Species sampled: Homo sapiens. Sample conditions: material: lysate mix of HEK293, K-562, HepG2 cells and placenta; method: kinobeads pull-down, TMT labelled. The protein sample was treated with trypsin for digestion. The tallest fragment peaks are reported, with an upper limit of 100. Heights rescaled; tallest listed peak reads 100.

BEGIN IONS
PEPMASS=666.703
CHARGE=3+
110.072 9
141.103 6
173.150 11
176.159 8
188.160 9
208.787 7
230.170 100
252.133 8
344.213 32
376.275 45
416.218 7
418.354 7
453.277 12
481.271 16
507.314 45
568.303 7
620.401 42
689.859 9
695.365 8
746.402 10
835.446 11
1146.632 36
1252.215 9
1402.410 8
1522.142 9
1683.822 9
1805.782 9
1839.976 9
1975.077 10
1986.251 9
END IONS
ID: (+229.16)-NHSQRPATEQLMK(+229.16)
Chance of being right: 0.99
Runners-up: -
Formula: C79[13C]8H146N24[15N]2O25S | Calculated mass: 1997.0882 Da | Protein: TRAF2 and NCK-interacting protein kinase (TNIK, Q9UKE5) | Taxon: Homo sapiens
Fragment annotation: 376.28 [y1+]; 507.31 [y2+]; 620.40 [y3+]; 1146.63 [y8+]; 344.21 [b1+]; 481.27 [b2+]; 568.30 [b3+]; 689.86 [b10++]; 746.40 [b11++]; 835.45 [b5-NH3+]; 453.28 [a2+]; 110.07 [imm(H)]; 230.17 [whole tag]